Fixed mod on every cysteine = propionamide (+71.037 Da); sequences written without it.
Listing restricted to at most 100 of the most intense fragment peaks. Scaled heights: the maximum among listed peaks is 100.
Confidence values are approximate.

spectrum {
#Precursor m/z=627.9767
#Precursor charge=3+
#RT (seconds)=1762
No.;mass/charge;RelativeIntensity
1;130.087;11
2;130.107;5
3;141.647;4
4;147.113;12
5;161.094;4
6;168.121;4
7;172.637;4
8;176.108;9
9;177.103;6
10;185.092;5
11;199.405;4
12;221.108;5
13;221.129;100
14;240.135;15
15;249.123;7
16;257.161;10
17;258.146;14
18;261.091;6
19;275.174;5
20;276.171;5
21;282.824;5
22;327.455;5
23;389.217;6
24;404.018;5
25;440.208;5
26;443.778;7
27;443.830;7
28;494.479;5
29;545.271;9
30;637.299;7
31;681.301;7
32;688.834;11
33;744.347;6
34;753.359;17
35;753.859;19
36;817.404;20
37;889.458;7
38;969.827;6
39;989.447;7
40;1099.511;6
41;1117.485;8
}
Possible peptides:
#1 TFKEMLQDRESQNQK | near certain
Modifications: none | Calculated monoisotopic mass: 1880.9051 Da | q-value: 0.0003 | Source protein: LIM domain only protein 7 (LMO7, Q8WWI1) | Position in protein: 780-794 | Organism: Homo sapiens
Labelled peaks: 130.087 [y(1)-NH3+]; 147.113 [y(1)+]; 221.129 [a(2)+]; 249.123 [b(2)+]; 257.161 [y(2)-H2O+]; 258.146 [y(2)-NH3+]; 261.091 [internal EM]; 275.174 [y(2)+]; 276.171 [internal FK]; 389.217 [y(3)+]; 545.271 [y(13)+++]; 637.299 [b(5)+]; 688.834 [y(11)++]; 744.347 [y(12)-H2O++]; 753.359 [y(12)++]; 753.859 [y(12)++ iso1]; 817.404 [y(13)++]; 889.458 [y(7)+]

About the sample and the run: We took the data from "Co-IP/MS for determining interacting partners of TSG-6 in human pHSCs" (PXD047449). The sample is from Homo sapiens. Sample details: material: primary hepatic stellate cells; treatment: recombinant His-tagged TSG-6; time: 2 h; extract: anti-His tag co-immunoprecipitation. Digestion was done with trypsin. Recorded with HCD fragmentation (instrument: Orbitrap Fusion).